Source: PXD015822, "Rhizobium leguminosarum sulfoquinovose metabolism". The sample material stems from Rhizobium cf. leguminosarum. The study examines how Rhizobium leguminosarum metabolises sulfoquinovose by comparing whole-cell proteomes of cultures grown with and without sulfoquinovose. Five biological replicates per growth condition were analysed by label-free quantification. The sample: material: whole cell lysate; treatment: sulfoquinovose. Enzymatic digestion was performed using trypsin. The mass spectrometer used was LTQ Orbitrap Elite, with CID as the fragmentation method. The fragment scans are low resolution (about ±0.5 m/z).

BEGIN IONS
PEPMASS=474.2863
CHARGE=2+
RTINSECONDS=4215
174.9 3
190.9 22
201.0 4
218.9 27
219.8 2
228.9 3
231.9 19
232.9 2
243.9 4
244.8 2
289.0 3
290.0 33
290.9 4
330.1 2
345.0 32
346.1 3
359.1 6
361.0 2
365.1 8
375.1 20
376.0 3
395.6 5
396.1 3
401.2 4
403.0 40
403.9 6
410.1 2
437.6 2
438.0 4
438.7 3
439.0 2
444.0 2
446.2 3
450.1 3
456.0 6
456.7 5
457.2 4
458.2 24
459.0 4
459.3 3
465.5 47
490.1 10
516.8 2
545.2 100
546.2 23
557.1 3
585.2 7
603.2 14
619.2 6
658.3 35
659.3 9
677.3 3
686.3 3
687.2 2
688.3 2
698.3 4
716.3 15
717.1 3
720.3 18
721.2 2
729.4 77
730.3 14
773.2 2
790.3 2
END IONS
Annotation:
174.9 → y1
231.9 → y2
345.0 → y3
458.2 → y4
545.2 → y5
658.3 → y6
729.4 → y7
218.9 → b2
290.0 → b3
403.0 → b4
490.1 → b5
603.2 → b6
716.3 → b7
201.0 → b2-H2O
585.2 → b6-H2O
698.3 → b7-H2O
190.9 → a2
375.1 → a4
688.3 → a7
465.5 → precursor-H2O++
403.9 → b4 M+1
459.0 → y4 M+1
546.2 → y5 M+1
659.3 → y6 M+1
730.3 → y7 M+1
Best hit: AFAISLIGR
Confidence: high, 99%
PTMs: none; Calculated monoisotopic mass: 946.5600 Da; Cleavages seen: 7 of 8; Residues the ladder does not order: A1-F2